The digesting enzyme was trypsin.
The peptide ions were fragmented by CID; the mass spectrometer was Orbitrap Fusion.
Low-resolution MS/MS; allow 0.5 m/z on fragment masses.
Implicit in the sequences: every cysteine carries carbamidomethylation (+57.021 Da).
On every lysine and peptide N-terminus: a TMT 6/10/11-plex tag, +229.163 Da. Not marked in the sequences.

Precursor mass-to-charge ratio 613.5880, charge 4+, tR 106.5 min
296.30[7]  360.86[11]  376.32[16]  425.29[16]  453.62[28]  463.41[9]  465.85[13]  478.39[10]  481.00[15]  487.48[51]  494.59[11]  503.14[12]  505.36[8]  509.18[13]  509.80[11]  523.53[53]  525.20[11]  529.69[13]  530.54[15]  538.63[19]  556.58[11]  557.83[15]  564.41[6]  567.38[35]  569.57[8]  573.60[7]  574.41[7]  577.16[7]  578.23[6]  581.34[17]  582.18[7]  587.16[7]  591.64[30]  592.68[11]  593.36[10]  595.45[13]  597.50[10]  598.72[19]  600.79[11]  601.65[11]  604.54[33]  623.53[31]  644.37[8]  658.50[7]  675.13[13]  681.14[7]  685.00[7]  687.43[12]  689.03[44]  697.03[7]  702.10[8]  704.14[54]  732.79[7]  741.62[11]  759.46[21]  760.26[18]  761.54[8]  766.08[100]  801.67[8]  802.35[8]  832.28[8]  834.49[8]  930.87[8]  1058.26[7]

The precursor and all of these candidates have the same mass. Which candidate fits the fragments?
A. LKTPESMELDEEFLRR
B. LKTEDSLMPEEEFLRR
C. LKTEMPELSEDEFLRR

Selected: B, LKTEDSLMPEEEFLRR. Matched fragment ions of the b and y series: 11 for A, 14 for B and 10 for C.

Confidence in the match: secure
Matched peaks:
ion	m/z
y(11)++	704.14
b(5)++	523.53
b(8)++	689.03
b(7)++	623.53
y(4)+	591.64
y(8)++	538.63
y(6)++	425.29
b(4)++	465.85
y(5)++	360.86
y(4)+ 13C	592.68
b(3)+	801.67
y(12)++	761.54
y(4)-NH3+	574.41
y(4)++	296.30